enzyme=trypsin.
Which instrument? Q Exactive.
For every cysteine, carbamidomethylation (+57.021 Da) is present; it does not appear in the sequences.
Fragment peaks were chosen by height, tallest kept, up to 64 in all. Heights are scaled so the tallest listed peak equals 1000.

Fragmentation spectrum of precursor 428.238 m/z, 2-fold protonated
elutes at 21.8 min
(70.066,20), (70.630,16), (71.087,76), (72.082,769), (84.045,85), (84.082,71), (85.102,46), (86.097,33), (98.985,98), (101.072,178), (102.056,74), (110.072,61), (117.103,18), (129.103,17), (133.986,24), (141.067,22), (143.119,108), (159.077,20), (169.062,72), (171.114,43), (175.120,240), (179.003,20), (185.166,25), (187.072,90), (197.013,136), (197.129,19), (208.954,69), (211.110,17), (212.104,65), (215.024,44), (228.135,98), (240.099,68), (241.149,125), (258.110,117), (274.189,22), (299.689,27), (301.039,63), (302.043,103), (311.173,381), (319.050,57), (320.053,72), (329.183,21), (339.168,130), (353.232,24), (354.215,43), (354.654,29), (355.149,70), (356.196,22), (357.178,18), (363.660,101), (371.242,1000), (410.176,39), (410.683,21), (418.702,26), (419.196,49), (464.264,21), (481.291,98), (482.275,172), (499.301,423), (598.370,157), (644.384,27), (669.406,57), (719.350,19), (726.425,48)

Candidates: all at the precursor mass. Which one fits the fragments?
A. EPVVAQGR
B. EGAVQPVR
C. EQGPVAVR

Pick B, EGAVQPVR. Ion types: b and y; matched: 2 for A, 11 for B and 6 for C.

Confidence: 99%
Fragment assignments:
y3	371.242
imm(V)	72.082
y4	499.301
y1	175.120
imm(Q)	101.072
y4-NH3	482.275
y5	598.370
b4-H2O	339.168
b3	258.110
internal AV-CO	143.119
internal VQ	228.135
y4-H2O	481.291
b2	187.072
imm(E-H2O)	84.045
a1	102.056
b2-H2O	169.062
b3-H2O	240.099
y6	669.406
y7	726.425
internal AV	171.114
y3-NH3	354.215
y5^2	299.689
y3-H2O	353.232
internal GAVQ	356.196
y2	274.189
a4	329.183
imm(P)	70.066
a2	159.077
internal PV	197.129
b4	357.178